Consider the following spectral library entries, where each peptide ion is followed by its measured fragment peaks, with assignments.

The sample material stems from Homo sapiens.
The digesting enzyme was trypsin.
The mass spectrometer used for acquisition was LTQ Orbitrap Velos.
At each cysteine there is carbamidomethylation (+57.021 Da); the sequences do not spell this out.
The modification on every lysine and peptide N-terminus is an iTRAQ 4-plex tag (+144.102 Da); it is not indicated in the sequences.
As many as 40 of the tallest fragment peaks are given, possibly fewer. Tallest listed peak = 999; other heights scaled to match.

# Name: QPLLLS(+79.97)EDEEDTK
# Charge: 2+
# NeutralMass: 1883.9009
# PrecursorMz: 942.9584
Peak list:
143.109/15
145.108/179
162.134/45
183.149/73
211.144/81
228.184/14
245.173/106 <a1>
273.168/251 <b1>
291.215/129 <y1>
305.140/13
324.229/29 <int PLL>
348.237/15
374.252/16 <y2-H2O>
388.266/20
392.263/293 <y2>
429.089/73
438.286/13
444.185/37
444.229/52
444.274/77
444.336/75
444.533/211
444.603/999
455.310/31 <a3>
483.306/90 <b3>
507.292/30 <y3>
518.230/11
568.397/11 <a4>
596.391/25 <b4>
636.330/23 <y4>
747.365/11 <y5-H2O>
765.373/28 <y5>
766.389/15
880.399/14 <y6>
1191.560/15 <y9-H3PO4>
END
Est. probability: 0.99

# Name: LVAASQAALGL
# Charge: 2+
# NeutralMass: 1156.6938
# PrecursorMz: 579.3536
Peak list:
132.102/85 <y1>
141.102/242
143.118/68
145.108/209 <whole tag>
149.045/236
154.047/83
167.056/80
167.081/82
169.098/292
171.114/57 <y2-H2O>
175.119/60
189.123/95 <y2>
198.087/97
213.085/70
221.083/55
228.185/67
240.135/189
258.193/135 <b1>
284.682/122
291.215/467
293.198/72
342.129/120
348.712/145
357.262/138 <b2>
388.267/175
428.299/310 <b3>
429.089/999
444.309/298
487.337/80
499.338/453 <b4>
501.358/72
568.358/273 <b5-H2O>
570.358/144
581.302/185
586.369/85 <b5>
603.396/121
605.873/50
696.420/118 <b6-H2O>
714.427/146 <b6>
785.467/79 <b7>
END
Est. probability: 0.99